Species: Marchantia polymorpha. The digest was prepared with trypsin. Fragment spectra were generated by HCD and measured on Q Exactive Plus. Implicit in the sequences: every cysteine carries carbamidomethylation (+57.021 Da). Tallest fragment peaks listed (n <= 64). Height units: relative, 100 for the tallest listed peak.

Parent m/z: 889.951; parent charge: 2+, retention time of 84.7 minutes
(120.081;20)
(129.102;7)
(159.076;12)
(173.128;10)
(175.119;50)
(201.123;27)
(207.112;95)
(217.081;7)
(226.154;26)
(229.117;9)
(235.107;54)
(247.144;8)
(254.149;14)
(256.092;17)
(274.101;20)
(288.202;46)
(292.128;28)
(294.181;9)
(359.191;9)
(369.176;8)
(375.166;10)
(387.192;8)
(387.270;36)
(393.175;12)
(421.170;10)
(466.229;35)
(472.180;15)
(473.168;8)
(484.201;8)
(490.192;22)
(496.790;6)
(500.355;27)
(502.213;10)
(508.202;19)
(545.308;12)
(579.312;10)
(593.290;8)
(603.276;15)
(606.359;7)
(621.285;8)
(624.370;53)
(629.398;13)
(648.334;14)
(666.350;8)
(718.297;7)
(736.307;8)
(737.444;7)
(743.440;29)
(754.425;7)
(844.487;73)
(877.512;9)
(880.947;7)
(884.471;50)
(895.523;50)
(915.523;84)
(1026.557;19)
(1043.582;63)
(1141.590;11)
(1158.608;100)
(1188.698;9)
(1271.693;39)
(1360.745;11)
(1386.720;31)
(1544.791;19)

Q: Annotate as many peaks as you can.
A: 120.081 (Imm-F) | 159.076 (internal-GT) | 175.119 (y1) | 201.123 (internal-DL-CO) | 207.112 (a2) | 217.081 (internal-TD) | 229.117 (internal-DL) | 235.107 (b2) | 256.092 (internal-GTD-H2O) | 274.101 (internal-GTD) | 288.202 (y2) | 292.128 (b3) | 375.166 (b4-H2O) | 387.270 (y3) | 393.175 (b4) | 421.170 (internal-FGTD) | 490.192 (b5-H2O) | 500.355 (y4) | 508.202 (b5) | 593.290 (a6) | 603.276 (b6-H2O) | 621.285 (b6) | 629.398 (y5) | 718.297 (b7-H2O) | 736.307 (b7) | 743.440 (y6) | 844.487 (y7) | 880.947 (precursor-H2O++) | 915.523 (y8) | 1026.557 (y9-NH3) | 1043.582 (y9) | 1141.590 (y10-NH3) | 1158.608 (y10) | 1271.693 (y11) | 1386.720 (y12) | 1544.791 (y14)

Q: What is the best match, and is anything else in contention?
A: SFGTDLDQATNELVIR
Confidence: 0.99
Other contenders: none in contention

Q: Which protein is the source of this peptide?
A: Glucose-6-phosphate 1-dehydrogenase (AXG93_3893s1350, A0A176WCP8), residues 489 to 504; number of other genes with the same peptide: 1.

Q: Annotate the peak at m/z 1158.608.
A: That peak, m/z 1158.608, is y10: the last 10 residues (DQATNELVIR), charge 1+.

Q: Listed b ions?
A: b2, b3, b4, b5, b6 and b7.

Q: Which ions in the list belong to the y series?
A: y1, y2, y3, y4, y5, y6, y7, y8, y9, y10, y11, y12 and y14.